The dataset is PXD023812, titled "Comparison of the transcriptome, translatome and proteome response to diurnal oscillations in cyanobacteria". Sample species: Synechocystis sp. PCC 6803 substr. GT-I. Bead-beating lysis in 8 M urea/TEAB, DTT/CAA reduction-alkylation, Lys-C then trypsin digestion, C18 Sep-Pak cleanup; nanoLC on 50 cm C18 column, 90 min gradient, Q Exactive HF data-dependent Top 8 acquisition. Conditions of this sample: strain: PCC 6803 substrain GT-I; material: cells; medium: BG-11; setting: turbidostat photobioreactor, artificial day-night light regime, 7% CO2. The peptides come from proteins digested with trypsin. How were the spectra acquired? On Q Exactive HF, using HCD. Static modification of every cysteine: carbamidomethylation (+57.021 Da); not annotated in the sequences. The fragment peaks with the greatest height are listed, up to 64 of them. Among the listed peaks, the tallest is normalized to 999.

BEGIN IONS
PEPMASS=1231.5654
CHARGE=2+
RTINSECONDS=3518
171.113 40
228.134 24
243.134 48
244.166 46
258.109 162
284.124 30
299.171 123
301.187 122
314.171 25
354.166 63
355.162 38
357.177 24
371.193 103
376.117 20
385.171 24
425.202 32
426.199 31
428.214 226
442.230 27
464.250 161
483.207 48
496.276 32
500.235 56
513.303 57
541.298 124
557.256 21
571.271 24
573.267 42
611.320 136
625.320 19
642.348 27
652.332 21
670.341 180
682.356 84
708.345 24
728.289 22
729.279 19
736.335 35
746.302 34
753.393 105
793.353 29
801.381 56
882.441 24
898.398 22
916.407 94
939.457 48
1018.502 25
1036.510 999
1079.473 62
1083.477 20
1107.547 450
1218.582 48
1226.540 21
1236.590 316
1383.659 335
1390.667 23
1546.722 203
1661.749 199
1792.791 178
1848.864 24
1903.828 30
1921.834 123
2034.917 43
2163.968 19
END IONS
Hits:
1) AVQELEMDYFEAPGEAAFYGPK | 99%
Modifications: none | Calculated mass: 2461.1148 Da | Share of listed intensity explained: 91% | Bonds covered: 19 of 21
Fragment matches:
1036.51 y10+
1107.55 y11+
1383.66 y13+
1236.59 y12+
428.21 b4+
1546.72 y14+
1661.75 y15+
670.34 b6+
1792.79 y16+
258.11 internal QE
464.25 y4+
611.32 y5+
541.30 b5+
299.17 b3+
1921.83 y17+
301.19 y3+
753.39 y7+
371.19 internal QEL
916.41 b8+
682.36 y6+
1079.47 b9+
513.30 a5+
801.38 b7+
500.24 internal QELE
1218.58 y12-H2O+
939.46 y9+
243.13 internal EL
244.17 y2+
2034.92 y18+
573.27 internal PGEAAF
171.11 b2+
355.16 internal EAPG
426.20 internal PGEAA
284.12 internal PGE
1903.83 y17-H2O+
642.35 a6+
1018.50 y10-H2O+
228.13 internal VQ
357.18 internal VQE
882.44 y8+
898.40 b8-H2O+
652.33 b6-H2O+
1226.54 b10+
376.12 internal EMD
2163.97 y19+